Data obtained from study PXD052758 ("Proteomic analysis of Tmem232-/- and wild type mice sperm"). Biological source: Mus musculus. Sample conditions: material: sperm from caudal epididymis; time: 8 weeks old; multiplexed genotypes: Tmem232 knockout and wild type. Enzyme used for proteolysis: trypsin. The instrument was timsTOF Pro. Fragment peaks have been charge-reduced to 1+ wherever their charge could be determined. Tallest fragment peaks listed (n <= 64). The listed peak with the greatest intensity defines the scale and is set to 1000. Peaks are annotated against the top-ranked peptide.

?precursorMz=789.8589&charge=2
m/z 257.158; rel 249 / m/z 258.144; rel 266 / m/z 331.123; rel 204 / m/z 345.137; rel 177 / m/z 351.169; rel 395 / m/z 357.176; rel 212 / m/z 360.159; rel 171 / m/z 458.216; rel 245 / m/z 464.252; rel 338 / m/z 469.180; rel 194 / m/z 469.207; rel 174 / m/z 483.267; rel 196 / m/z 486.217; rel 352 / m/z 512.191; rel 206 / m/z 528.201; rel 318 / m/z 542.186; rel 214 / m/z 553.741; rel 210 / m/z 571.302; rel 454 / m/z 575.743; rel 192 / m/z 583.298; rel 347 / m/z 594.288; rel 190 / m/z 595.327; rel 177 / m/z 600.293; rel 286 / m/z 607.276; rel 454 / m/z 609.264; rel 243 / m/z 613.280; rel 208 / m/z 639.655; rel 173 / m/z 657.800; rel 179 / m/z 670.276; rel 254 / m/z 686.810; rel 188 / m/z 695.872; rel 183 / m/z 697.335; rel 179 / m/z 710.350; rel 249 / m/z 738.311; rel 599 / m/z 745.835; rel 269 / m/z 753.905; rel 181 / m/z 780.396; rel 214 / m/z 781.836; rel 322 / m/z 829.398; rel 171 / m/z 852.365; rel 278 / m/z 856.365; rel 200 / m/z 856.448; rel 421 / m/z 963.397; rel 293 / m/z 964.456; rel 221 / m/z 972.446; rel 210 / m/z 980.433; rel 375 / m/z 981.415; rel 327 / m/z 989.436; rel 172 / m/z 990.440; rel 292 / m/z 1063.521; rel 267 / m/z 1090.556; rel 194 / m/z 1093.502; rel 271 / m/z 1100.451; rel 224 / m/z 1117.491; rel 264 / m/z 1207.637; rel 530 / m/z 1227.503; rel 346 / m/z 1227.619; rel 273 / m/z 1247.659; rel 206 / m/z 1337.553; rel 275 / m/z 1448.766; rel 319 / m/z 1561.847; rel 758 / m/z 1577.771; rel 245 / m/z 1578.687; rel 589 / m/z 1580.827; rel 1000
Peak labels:
y5	607.28
y6	738.31
y7	852.37
y8	980.43
y9	1093.50
y11	1337.55
b3	357.18
b4	486.22
b8	972.45
y8-17	963.40
Proposed sequence: LQDEIQNMKEEMA [0.99]
Intensity explained: 18%
Backbone bonds with an ion: 7 of 12
Measured neutral mass: 1577.703 Da
Cleavage: one end was not made by the enzyme